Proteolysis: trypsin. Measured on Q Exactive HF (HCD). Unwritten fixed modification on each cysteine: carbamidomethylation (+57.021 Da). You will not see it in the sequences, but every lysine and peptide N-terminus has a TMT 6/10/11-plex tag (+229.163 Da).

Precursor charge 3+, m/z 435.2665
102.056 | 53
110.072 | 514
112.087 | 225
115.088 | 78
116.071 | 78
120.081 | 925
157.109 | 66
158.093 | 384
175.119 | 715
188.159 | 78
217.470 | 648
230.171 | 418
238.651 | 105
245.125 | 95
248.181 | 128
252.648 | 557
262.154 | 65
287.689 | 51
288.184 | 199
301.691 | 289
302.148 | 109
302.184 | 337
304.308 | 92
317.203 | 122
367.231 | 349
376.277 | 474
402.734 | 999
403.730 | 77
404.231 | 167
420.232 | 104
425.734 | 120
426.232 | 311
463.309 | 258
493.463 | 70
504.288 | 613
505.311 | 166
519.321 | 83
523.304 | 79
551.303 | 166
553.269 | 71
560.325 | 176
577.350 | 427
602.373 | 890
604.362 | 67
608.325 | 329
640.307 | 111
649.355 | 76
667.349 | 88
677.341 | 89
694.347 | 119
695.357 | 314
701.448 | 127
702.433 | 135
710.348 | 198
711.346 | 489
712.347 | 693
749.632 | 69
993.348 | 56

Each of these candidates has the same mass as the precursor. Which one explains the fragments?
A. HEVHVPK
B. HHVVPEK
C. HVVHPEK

Option B, HHVVPEK.

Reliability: 0.90
Annotation:
ion	m/z
immonium E	102.056
immonium H	110.072
whole tag	230.171
b2(2+)	252.648
y3(2+)	301.691
b3(2+)	302.184
b1	367.231
y1	376.277
b2	504.288
y2	505.311
y3	602.373
y4	701.448
b4	702.433